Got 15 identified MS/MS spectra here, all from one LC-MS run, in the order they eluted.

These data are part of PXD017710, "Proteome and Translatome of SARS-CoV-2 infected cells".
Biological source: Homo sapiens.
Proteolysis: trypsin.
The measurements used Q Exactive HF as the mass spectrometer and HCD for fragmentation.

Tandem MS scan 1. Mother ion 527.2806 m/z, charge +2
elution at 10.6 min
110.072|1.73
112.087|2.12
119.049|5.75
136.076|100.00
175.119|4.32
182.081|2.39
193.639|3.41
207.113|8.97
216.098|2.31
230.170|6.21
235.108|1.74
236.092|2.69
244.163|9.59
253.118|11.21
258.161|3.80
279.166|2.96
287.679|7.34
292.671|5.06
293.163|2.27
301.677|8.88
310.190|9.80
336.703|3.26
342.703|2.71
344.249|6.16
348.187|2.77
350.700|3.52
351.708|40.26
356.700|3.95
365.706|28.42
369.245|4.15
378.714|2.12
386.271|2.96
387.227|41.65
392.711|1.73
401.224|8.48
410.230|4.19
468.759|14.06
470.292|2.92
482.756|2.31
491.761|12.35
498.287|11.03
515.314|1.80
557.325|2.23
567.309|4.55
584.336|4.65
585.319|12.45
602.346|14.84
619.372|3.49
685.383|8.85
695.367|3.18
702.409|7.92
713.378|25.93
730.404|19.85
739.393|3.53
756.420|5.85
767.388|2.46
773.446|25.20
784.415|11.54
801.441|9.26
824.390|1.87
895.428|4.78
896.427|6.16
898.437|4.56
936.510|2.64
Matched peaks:
ion	m/z
y2 +YA	253.118
b1 +[TMT6plex]-R	386.271
b2 +E	515.314
b3 +S	602.346
b4 +Q	730.404
b4^2+	365.706
b5 +A	801.441
b5^2+	401.224
b6^2+ +Y	482.756
y2-H2O	235.108
b2-NH3	498.287
b3-H2O	584.336
b3-NH3	585.319
b4-NH3	713.378
b4-H2O^2+	356.700
b5-NH3	784.415
b5-NH3^2+	392.711
a4	702.409
a5	773.446
internal SQ	216.098
R-NH3 immonium	112.087
Y immonium	136.076
cleaved tag	230.170
Sequence: [TMT6plex]-RESQAYA
Reliability: near certain, 98%

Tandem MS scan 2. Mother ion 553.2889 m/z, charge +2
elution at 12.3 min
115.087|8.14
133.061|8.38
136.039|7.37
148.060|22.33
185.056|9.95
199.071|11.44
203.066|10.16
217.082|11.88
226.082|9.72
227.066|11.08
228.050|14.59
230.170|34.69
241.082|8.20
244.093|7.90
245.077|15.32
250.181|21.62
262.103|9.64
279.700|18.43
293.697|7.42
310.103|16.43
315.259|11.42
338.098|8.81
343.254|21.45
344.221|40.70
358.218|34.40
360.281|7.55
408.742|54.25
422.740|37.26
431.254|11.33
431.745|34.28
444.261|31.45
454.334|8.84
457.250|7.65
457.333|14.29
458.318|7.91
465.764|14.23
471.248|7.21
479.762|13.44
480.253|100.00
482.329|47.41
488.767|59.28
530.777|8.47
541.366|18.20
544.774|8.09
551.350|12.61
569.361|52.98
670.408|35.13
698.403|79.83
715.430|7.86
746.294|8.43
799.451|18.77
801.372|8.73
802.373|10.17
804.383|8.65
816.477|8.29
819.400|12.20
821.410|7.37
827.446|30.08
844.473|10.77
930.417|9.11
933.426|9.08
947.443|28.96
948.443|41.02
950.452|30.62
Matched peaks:
ion	m/z
y1 +E	148.060
y2 +N	262.103
b1 +[TMT6plex]-L	343.254
b4 +RSE	715.430
b4^2+	358.218
b5 +E	844.473
b5^2+	422.740
b6^2+ +N	479.762
y2-H2O	244.093
y2-NH3	245.077
y6-NH3	746.294
b2-NH3	482.329
b3-NH3	569.361
b4-NH3	698.403
b5-NH3	827.446
b6-NH3^2+	471.248
a1	315.259
a5	816.477
parent-NH3^2+	544.774
cleaved tag	230.170
Sequence: [TMT6plex]-LRSEENE
Reliability: very likely, 95%

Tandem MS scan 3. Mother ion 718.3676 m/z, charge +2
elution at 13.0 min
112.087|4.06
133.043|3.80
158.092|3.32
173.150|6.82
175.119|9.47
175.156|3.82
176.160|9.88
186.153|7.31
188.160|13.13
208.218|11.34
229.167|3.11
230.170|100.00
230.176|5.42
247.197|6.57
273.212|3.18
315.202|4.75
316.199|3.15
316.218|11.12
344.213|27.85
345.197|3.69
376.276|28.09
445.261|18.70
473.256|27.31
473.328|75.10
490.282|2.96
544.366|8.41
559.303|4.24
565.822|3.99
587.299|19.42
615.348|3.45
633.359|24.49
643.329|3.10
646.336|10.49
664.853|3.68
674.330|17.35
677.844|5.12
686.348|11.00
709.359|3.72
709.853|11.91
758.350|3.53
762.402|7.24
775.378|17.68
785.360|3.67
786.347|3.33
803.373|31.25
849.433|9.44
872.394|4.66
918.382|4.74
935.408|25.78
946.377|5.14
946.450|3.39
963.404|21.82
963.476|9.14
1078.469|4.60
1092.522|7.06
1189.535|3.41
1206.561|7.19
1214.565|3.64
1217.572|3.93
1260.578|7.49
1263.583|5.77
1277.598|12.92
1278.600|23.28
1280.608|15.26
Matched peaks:
ion	m/z
y1 +K[TMT6plex]	376.276
y2 +P	473.328
y3 +C[Carbamidomethyl]	633.359
y4 +E	762.402
y5 +S	849.433
y6 +N	963.476
y7 +E	1092.522
b1 +[TMT6plex]-N	344.213
b2 +E	473.256
b3 +N	587.299
b4 +S	674.330
b5 +E	803.373
b6 +C[Carbamidomethyl]	963.404
y3-H2O	615.348
y6-NH3	946.450
b5-H2O	785.360
b5-NH3	786.347
b6-NH3	946.377
a1	316.218
a2	445.261
a3	559.303
a4	646.336
a5	775.378
a6	935.408
parent-H2O^2+	709.359
parent-NH3^2+	709.853
C(cam) immonium	133.043
cleaved tag	230.170
Sequence: [TMT6plex]-NENSEC[Carbamidomethyl]PK[TMT6plex]
Reliability: near certain, 99%

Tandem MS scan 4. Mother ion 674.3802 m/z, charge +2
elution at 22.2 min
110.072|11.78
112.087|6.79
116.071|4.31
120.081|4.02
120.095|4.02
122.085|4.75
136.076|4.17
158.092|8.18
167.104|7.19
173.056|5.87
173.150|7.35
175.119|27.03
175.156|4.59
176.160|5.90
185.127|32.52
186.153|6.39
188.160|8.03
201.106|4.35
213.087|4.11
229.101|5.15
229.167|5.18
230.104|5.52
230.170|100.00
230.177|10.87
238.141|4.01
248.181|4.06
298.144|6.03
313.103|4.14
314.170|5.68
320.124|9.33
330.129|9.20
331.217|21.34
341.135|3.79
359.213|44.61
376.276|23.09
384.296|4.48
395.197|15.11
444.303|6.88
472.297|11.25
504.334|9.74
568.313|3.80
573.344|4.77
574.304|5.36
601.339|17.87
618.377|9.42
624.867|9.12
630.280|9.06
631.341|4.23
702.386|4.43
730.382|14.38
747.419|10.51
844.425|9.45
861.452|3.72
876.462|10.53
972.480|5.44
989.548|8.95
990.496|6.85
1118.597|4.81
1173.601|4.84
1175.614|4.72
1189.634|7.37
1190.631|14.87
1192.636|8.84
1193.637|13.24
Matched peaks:
ion	m/z
y1 +K[TMT6plex]	376.276
y2 +Q	504.334
y3 +N	618.377
y4 +E	747.419
y5 +E	876.462
y6 +I	989.548
b1 +[TMT6plex]-E	359.213
b2 +I	472.297
b3 +E	601.339
b4 +E	730.382
b5 +N	844.425
b6 +Q	972.480
a1	331.217
a2	444.303
a3	573.344
a4	702.386
cleaved tag	230.170
Sequence: [TMT6plex]-EIEENQK[TMT6plex]
Reliability: near certain, 99%

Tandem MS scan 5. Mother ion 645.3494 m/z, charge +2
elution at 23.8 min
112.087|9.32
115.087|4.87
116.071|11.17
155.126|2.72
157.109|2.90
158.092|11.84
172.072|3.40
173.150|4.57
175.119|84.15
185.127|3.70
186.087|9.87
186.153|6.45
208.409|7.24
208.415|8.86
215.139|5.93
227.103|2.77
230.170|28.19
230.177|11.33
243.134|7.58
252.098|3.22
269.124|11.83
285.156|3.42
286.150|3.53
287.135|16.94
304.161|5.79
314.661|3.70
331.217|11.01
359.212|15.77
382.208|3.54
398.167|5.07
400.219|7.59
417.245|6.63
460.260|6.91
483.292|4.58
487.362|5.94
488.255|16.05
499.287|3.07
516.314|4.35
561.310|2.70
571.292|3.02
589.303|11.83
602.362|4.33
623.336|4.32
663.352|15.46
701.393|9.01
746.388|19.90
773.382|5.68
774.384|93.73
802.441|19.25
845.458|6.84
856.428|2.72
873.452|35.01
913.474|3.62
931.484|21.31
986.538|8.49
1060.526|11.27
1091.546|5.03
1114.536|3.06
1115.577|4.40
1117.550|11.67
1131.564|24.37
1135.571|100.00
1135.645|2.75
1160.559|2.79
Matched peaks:
ion	m/z
y1 +R	175.119
y2 +E	304.161
y3 +L	417.245
y4 +V	516.314
y6 +GQ	701.393
y7 +T	802.441
y8 +E	931.484
b1 +[TMT6plex]-E	359.212
b2 +E	488.255
b3 +T	589.303
b5 +GQ	774.384
b6 +V	873.452
b7 +L	986.538
b8 +E	1115.577
y1-H2O	157.109
y1-NH3	158.092
y2-H2O	286.150
y2-NH3	287.135
y3-NH3	400.219
y4-NH3	499.287
y8-H2O	913.474
b3-H2O	571.292
b6-NH3	856.428
a1	331.217
a2	460.260
a3	561.310
a5	746.388
a6	845.458
internal GQ	186.087
internal LE-CO	215.139
internal LE	243.134
internal GQV	285.156
R-NH3 immonium	112.087
cleaved tag	230.170
Sequence: [TMT6plex]-EETGQVLER
Reliability: near certain, 99%

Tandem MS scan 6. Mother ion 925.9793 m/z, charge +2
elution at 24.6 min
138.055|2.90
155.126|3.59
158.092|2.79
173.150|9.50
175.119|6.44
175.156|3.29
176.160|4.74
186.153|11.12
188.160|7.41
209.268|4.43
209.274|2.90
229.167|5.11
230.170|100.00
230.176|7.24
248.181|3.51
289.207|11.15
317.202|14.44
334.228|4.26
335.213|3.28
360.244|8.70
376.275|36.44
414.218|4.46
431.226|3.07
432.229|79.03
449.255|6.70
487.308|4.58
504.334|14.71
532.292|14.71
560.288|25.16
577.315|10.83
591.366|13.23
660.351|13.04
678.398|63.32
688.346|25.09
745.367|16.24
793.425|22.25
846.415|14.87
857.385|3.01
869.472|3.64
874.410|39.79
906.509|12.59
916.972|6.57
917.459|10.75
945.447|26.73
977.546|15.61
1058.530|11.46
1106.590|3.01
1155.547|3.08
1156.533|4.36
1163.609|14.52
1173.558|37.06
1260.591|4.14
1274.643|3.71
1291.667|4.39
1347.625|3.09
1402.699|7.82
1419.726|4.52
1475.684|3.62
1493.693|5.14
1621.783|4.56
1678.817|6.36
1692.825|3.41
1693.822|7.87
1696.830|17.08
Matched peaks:
ion	m/z
y1 +K[TMT6plex]	376.275
y2 +Q	504.334
y3 +S	591.366
y4 +S	678.398
y5 +D	793.425
y6 +L	906.509
y7 +A	977.546
y8 +E	1106.590
y9 +G	1163.609
y10 +Q	1291.667
y11 +Q	1419.726
b1 +[TMT6plex]-S	317.202
b2 +D	432.229
b3 +Q	560.288
b4 +Q	688.346
b5 +G	745.367
b6 +E	874.410
b7 +A	945.447
b8 +L	1058.530
b9 +D	1173.558
b10 +S	1260.591
b11 +S	1347.625
b12 +Q	1475.684
y2-NH3	487.308
y10-NH3	1274.643
y11-NH3	1402.699
b2-H2O	414.218
b6-NH3	857.385
b9-H2O	1155.547
b9-NH3	1156.533
a1	289.207
a3	532.292
a4	660.351
a6	846.415
parent-H2O^2+	916.972
parent-NH3^2+	917.459
cleaved tag	230.170
Sequence: [TMT6plex]-SDQQGEALDSSQK[TMT6plex]
Reliability: near certain, 99%

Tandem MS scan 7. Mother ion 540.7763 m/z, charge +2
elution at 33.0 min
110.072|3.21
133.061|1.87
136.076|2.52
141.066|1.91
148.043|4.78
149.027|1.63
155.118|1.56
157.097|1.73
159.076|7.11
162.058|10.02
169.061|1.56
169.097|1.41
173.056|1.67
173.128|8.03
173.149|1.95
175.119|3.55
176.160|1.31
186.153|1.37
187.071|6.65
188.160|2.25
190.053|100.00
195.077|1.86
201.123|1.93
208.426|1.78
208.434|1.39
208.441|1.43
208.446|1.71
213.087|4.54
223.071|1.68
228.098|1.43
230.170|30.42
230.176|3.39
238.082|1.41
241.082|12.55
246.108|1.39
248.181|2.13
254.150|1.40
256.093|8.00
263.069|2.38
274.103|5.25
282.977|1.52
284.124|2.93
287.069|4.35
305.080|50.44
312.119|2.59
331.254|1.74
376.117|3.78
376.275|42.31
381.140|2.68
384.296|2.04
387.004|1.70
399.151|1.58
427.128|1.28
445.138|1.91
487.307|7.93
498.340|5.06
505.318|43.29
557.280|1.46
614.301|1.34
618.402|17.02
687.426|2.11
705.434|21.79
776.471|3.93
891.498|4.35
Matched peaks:
ion	m/z
y1 +K[TMT6plex]	376.275
y2 +E	505.318
y3 +L	618.402
y4 +S	705.434
y5 +A	776.471
y6 +D	891.498
b1 +[Acetyl]-M[Oxidation]	190.053
b2 +D	305.080
b3 +A	376.117
y2-H2O	487.307
y4-H2O	687.426
b2-CH4SO	241.082
b2-H2O	287.069
b3-CH4SO	312.119
b4-CH4SO	399.151
b4-H2O	445.138
a1	162.058
internal AS-H2O	141.066
internal AS	159.076
internal SL-CO	173.128
internal DA	187.071
internal SL	201.123
internal DAS-H2O	256.093
internal DAS	274.103
cleaved tag	230.170
Sequence: [Acetyl]-M[Oxidation]DASLEK[TMT6plex]
Reliability: near certain, 99%

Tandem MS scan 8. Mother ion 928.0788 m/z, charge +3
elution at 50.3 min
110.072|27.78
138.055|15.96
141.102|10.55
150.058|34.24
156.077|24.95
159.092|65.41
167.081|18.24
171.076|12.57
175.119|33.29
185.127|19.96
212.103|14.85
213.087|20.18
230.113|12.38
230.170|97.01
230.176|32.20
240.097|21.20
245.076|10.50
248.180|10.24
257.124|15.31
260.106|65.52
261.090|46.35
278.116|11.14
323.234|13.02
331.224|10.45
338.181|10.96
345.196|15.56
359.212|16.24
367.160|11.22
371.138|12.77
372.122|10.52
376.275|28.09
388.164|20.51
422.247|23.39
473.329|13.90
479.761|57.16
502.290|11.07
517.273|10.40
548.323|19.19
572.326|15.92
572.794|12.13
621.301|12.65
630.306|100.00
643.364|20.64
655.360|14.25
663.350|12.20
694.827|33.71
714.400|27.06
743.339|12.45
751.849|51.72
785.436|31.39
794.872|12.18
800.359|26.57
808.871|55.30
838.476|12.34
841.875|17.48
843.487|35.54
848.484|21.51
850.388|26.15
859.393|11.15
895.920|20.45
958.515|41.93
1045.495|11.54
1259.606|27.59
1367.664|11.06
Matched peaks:
ion	m/z
y1 +M	150.058
y2 +Q	278.116
b5	843.487
b5^2+	422.247
b6 +D	958.515
b6^2+	479.761
b8^2+ +GE	572.794
b9 +D	1259.606
b9^2+	630.306
b10^2+ +E	694.827
b11^2+ +N	751.849
b12^2+ +N	808.871
b13^2+ +T	859.393
y2-H2O	260.106
y2-NH3	261.090
y3-H2O	388.164
b9-H2O^2+	621.301
b11-NH3^2+	743.339
b12-NH3^2+	800.359
b13-H2O^2+	850.388
internal TQ-H2O	212.103
internal TQ	230.113
internal ED	245.076
internal QQ	257.124
W immonium	159.092
cleaved tag	230.170
Sequence: [TMT6plex]-LRTQDDGEDENNTWNGNSTQQM
Reliability: very likely, 90%

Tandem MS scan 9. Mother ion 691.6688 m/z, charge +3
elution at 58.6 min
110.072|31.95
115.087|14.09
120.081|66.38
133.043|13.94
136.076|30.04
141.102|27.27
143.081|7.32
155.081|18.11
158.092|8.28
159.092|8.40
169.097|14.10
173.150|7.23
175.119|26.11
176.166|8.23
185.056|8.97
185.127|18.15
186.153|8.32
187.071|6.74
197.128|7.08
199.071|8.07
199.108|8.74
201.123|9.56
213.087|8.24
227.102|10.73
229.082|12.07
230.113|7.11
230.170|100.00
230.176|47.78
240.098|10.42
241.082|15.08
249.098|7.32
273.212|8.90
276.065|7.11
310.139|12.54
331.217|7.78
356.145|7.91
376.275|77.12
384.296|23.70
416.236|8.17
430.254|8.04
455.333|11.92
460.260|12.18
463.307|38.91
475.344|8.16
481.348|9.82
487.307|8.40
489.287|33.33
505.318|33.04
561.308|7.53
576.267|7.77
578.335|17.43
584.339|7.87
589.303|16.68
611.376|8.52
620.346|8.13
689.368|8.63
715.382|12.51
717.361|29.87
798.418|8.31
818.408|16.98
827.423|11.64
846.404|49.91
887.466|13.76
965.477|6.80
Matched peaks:
ion	m/z
y1 +K[TMT6plex]	376.275
y2 +S	463.307
y3 +D	578.335
b1 +[TMT6plex]-T	331.217
b2 +E	460.260
b3 +E	589.303
b4 +Q	717.361
b5 +E	846.404
a3	561.308
a4	689.368
a5	818.408
F immonium	120.081
C(cam) immonium	133.043
cleaved tag	230.170
Sequence: [TMT6plex]-TEEQEFC[Carbamidomethyl]DLNDSK[TMT6plex]
Reliability: near certain, 99%

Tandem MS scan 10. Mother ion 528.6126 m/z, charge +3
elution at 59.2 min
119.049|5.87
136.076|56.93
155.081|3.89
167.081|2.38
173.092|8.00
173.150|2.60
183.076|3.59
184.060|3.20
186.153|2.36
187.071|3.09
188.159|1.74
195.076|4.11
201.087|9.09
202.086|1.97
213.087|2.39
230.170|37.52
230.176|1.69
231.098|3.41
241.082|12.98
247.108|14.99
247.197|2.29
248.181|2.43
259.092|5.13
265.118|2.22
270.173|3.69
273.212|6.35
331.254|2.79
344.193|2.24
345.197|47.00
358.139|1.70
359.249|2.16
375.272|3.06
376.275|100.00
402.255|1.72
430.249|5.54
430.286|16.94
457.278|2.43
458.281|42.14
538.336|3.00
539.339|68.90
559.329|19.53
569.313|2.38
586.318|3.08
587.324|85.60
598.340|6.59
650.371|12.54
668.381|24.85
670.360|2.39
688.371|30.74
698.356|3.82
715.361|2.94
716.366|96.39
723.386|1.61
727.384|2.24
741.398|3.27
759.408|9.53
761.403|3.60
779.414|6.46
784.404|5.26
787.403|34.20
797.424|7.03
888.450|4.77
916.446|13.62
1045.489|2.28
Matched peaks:
ion	m/z
y1 +K[TMT6plex]	376.275
y2 +Y	539.339
y2^2+	270.173
y3 +E	668.381
y4 +E	797.424
b1 +[TMT6plex]-D	345.197
b2 +L	458.281
b3 +E	587.324
b4 +E	716.366
b5 +A	787.403
b6 +E	916.446
b7 +E	1045.489
y1-NH3	359.249
y3-H2O	650.371
y4-H2O	779.414
b3-H2O	569.313
b4-H2O	698.356
a2	430.286
a3	559.329
a4	688.371
a5	759.408
a6	888.450
internal EA-CO	173.092
internal EA-H2O	183.076
internal EA	201.087
internal EE-CO	231.098
internal EE-H2O	241.082
internal EE	259.092
Y immonium	136.076
cleaved tag	230.170
Sequence: [TMT6plex]-DLEEAEEYK[TMT6plex]
Reliability: near certain, 99%

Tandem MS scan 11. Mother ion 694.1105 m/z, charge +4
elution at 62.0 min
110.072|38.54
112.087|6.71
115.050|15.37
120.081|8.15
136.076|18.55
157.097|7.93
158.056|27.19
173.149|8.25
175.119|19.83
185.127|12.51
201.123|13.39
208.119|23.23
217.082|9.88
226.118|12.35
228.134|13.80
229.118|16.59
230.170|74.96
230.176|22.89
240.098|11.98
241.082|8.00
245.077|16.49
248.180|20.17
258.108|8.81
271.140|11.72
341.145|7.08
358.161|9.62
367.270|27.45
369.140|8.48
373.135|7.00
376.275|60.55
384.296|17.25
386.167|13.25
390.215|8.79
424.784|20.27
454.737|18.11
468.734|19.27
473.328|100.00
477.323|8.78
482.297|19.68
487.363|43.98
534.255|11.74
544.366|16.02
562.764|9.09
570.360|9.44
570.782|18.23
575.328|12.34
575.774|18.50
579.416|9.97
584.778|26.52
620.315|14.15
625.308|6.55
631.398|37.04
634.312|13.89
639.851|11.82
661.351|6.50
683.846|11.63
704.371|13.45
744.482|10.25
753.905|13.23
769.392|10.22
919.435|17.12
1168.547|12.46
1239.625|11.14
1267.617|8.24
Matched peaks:
ion	m/z
y1 +K[TMT6plex]	376.275
y2^2+ +K[TMT6plex]	367.270
y3^2+ +D	424.784
y4^2+ +D	482.297
y6^2+ +AD	575.328
y7^2+ +E	639.851
y8^2+ +E	704.371
y9^2+ +V	753.905
b5^2+	468.734
b6^2+ +M	534.255
b7 +T	1168.547
b7^2+	584.778
b8 +V	1267.617
b8^2+	634.312
b9^2+ +V	683.846
b3-NH3	661.351
b5-NH3	919.435
b7-H2O^2+	575.774
b8-H2O^2+	625.308
a8	1239.625
internal VEE	358.161
R-NH3 immonium	112.087
Y immonium	136.076
cleaved tag	230.170
Sequence: [TMT6plex]-YREEEMTVVEEADDDK[TMT6plex]K[TMT6plex]
Reliability: near certain, 99%

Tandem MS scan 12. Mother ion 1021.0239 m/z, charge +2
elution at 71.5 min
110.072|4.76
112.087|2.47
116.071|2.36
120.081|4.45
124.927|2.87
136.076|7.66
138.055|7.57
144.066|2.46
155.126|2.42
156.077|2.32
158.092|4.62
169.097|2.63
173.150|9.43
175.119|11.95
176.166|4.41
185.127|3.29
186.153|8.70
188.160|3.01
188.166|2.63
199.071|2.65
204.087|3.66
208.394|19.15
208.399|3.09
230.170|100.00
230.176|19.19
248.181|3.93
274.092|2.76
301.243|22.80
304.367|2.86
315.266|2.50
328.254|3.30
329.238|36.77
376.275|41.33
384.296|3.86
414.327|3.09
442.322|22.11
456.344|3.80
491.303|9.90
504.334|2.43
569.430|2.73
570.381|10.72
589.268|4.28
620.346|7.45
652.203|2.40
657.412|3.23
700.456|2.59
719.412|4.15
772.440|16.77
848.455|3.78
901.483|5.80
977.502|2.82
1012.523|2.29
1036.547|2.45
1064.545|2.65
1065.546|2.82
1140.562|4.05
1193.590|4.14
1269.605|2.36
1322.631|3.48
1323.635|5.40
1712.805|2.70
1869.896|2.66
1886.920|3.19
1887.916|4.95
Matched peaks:
ion	m/z
y1 +K[TMT6plex]	376.275
y2 +D	491.303
y3 +E	620.346
y4 +V	719.412
y5 +E	848.455
y6 +E	977.502
y7 +Y	1140.562
y8 +E	1269.605
y12	1712.805
b1 +[TMT6plex]-V	329.238
b2 +L	442.322
b3 +Q	570.381
b4 +S	657.412
b5 +D	772.440
b6 +E	901.483
b7 +Y	1064.545
b8 +E	1193.590
b9 +E	1322.631
a1	301.243
a2	414.327
a7	1036.547
Y immonium	136.076
cleaved tag	230.170
b7 isotope	1065.546
b9 isotope	1323.635
Sequence: [TMT6plex]-VLQSDEYEEVEDK[TMT6plex]
Reliability: near certain, 99%

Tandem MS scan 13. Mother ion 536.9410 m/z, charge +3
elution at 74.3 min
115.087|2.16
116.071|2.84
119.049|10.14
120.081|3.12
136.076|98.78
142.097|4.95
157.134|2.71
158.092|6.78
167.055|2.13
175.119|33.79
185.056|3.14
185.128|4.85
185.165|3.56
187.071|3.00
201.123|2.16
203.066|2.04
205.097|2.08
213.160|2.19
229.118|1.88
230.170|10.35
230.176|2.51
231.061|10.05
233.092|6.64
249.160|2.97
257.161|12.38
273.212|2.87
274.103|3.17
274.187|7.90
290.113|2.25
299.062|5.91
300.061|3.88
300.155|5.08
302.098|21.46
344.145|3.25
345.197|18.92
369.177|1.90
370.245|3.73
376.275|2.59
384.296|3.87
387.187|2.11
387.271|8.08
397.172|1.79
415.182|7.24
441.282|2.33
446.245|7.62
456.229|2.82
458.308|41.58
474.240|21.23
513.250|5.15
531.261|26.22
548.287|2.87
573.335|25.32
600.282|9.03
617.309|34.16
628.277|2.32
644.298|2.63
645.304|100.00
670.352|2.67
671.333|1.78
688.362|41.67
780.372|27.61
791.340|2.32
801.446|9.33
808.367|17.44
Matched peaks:
ion	m/z
y1 +R	175.119
y2 +V	274.187
y3 +L	387.271
y4 +A	458.308
y5 +D	573.335
y6 +D	688.362
y7 +L	801.446
b1 +[TMT6plex]-D	345.197
b2 +E	474.240
b3 +G	531.261
b4 +N	645.304
b5 +Y	808.367
y1-NH3	158.092
y2-NH3	257.161
y3-NH3	370.245
y4-NH3	441.282
y6-H2O	670.352
y6-NH3	671.333
b2-H2O	456.229
b3-H2O	513.250
b4-NH3	628.277
b5-NH3	791.340
a2	446.245
a4	617.309
a5	780.372
internal AL-CO	157.134
internal AL	185.128
internal LV-CO	185.165
internal EG	187.071
internal LD-CO	201.123
internal DD-CO	203.066
internal LV	213.160
internal LD	229.118
internal DD	231.061
internal DAL	300.155
internal DDA	302.098
internal LDD	344.145
internal LDDA	415.182
Y immonium	136.076
cleaved tag	230.170
Sequence: [TMT6plex]-DEGNYLDDALVR
Reliability: near certain, 99%

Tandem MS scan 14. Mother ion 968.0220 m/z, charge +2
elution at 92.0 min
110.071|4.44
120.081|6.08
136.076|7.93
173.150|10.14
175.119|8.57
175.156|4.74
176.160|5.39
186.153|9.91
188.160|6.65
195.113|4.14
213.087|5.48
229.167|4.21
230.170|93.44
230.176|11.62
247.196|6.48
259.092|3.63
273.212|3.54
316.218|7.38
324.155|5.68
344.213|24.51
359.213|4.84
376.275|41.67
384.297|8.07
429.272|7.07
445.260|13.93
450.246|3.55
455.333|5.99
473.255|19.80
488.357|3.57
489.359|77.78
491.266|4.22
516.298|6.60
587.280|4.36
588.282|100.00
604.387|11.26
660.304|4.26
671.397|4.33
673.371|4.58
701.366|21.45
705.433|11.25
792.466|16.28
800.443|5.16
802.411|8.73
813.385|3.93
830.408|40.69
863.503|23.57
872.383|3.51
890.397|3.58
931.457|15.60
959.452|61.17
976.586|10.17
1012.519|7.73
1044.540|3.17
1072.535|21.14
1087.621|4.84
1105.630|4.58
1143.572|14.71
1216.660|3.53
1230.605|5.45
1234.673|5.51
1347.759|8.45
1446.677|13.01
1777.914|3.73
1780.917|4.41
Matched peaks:
ion	m/z
y1 +K[TMT6plex]	376.275
y2 +L	489.359
y3 +D	604.387
y4 +T	705.433
y5 +S	792.466
y6 +A	863.503
y7 +I	976.586
y8 +E	1105.630
y9 +E	1234.673
y10 +L	1347.759
b1 +[TMT6plex]-N	344.213
b2 +E	473.255
b3 +D	588.282
b4 +L	701.366
b5 +E	830.408
b6 +E	959.452
b7 +I	1072.535
b8 +A	1143.572
b9 +S	1230.605
b11 +TD	1446.677
y8-H2O	1087.621
y9-H2O	1216.660
b5-NH3	813.385
a1	316.218
a2	445.260
a4	673.371
a5	802.411
a6	931.457
a7	1044.540
internal EE	259.092
cleaved tag	230.170
Sequence: [TMT6plex]-NEDLEEIASTDLK[TMT6plex]
Reliability: near certain, 99%

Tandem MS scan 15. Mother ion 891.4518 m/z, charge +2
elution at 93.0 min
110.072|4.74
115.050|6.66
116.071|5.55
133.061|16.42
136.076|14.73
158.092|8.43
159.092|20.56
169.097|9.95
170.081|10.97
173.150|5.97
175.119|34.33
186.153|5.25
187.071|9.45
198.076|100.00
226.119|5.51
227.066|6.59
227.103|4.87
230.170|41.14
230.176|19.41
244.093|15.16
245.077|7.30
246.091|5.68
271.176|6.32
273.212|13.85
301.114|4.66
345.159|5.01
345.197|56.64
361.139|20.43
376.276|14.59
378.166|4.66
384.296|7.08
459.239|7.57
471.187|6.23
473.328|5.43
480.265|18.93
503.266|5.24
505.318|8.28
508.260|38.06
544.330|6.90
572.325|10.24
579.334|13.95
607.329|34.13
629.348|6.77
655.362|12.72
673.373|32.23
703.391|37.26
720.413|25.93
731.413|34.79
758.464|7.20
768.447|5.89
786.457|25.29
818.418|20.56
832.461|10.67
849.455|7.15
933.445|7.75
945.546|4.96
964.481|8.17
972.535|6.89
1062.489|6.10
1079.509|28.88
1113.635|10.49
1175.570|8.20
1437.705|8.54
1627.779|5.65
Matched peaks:
ion	m/z
y1 +R	175.119
y6	703.391
y7 +D	818.418
y8 +D	933.445
y9 +E	1062.489
y10 +I	1175.570
y12 +YV	1437.705
b1 +[TMT6plex]-D	345.197
b2 +Y	508.260
b3 +V	607.329
b4 +I	720.413
b5 +E	849.455
b6 +D	964.481
b7 +D	1079.509
y1-NH3	158.092
y2-NH3	271.176
a2	480.265
a3	579.334
internal VNM	345.159
Y immonium	136.076
cleaved tag	230.170
Sequence: [TMT6plex]-DYVIEDDVNMAIR
Reliability: near certain, 99%